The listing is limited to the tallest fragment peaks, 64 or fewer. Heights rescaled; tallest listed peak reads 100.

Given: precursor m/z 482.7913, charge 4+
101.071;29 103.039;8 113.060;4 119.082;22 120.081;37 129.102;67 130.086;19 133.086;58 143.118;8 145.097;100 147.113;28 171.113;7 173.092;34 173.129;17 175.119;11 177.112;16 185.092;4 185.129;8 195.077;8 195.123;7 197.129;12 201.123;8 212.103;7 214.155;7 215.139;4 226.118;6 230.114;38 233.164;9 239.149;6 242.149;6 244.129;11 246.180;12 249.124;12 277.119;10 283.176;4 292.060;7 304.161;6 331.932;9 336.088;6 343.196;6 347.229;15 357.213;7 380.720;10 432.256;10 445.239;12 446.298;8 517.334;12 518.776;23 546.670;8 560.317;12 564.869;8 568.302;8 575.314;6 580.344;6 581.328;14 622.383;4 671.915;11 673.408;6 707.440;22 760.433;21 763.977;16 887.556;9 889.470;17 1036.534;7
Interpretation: TATQLAVN(deam)KIKEIAVTVK (98%)
Formula: C86H154N22O27
Calculated mass: 1927.1354 Da
Mass error: +0.4 ppm
Intensity explained: 44%
Bonds covered: 12 of 17
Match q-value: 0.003
Taxon: Homo sapiens
Precursor neutral mass: 1927.136 Da
Stretches of unproven order: T1-A2, T3-Q4, K9-I10, K11-I13
Peak annotations: 145.097 -> a2 | 129.102 -> y1-H2O | 173.092 -> b2 | 101.071 -> imm(Q) | 147.113 -> y1 | 707.440 -> y13²⁺ | 130.086 -> y1-NH3 | 763.977 -> y14²⁺ | 347.229 -> y3 | 246.180 -> y2 | 517.334 -> y5 | 671.915 -> y12²⁺ | 887.556 -> y8 | 568.302 -> b6-H2O | 446.298 -> y4 | 564.869 -> y10²⁺ | 357.213 -> internal-N(deam)KI | 343.196 -> internal-TQL | 622.383 -> y11²⁺ | 215.139 -> y4-NH3²⁺

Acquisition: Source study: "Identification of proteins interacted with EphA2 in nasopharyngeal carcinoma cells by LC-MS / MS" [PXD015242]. Organism of origin: Homo sapiens. The proteins were cleaved with trypsin. These are HCD spectra acquired on Q Exactive.